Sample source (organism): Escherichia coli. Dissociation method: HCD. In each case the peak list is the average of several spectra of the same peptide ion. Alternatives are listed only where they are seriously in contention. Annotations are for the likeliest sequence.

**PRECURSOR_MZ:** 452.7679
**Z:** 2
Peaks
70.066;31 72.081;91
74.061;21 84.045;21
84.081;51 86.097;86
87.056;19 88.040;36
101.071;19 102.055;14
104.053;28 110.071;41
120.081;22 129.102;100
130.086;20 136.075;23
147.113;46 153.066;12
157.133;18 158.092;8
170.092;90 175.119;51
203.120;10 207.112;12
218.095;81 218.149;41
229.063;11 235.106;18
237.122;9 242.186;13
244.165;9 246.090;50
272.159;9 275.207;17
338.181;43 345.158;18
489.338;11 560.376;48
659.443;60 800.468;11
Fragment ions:
  129.102 y1-H2O
  72.081 immonium V
  86.097 immonium L/I
  218.095 a2
  659.443 y6
  84.081 immonium K-NH3
  246.090 b2
  560.376 y5
  147.113 y1
  104.053 immonium M
  74.061 immonium T
  130.086 y1-NH3
  87.056 a1
  345.158 b3
  275.207 y2
  242.186 int LK
  489.338 y4
  229.063 b2-NH3
  272.159 int VAT
Interpretation: NMVATLKK (prob. 0.99)
Chemical formula: C39H73N11O11S
Calculated mass: 903.5212 Da
Matched intensity: 59%
Cleavages seen: 5 of 7
Organism: Escherichia coli
Order taken from the database: N1-M2, T5-L6